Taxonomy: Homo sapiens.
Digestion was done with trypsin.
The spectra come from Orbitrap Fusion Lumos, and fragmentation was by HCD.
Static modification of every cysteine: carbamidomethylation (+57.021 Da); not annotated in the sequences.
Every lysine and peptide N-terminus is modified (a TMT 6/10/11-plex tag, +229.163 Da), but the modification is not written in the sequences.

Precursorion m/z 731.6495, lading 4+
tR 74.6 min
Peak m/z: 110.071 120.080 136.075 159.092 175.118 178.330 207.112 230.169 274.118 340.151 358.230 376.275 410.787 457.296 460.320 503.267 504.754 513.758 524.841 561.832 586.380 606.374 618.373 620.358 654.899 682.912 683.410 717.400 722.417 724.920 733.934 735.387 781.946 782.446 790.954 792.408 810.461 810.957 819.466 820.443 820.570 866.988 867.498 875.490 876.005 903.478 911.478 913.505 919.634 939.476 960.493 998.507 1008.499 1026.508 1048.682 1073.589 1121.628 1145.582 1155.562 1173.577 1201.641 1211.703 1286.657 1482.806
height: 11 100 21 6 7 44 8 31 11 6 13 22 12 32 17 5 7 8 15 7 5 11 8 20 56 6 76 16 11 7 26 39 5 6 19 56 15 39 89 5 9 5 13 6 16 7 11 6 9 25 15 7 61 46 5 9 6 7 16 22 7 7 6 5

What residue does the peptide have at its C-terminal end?
Lysine (K).

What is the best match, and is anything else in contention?
QVYDGFSFIGNTGPYEVSKK
Confidence in the match: 99%

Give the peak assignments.
120.08: immonium F
819.47: y11++
683.41: y8++
1008.50: b7-H2O+
792.41: b5+
654.90: y7++
1026.51: b7+
810.96: y11-NH3++
735.39: b4+
457.30: b2+
230.17: cleaved tag
733.93: y9++
939.48: b6+
1173.58: b8+
376.28: y1+
136.08: immonium Y
620.36: b3+
790.95: y10++
460.32: y4++
876.01: y12++
1155.56: b8-H2O+
524.84: y5++
810.46: y11-H2O++
867.50: y12-NH3++
358.23: b1+
410.79: y3++
911.48: a6+
606.37: y6++
820.57: y3+
919.63: y4+
1145.58: a8+
998.51: a7+
782.45: y10-NH3++
1286.66: b9+
1048.68: y5+
781.95: y10-H2O++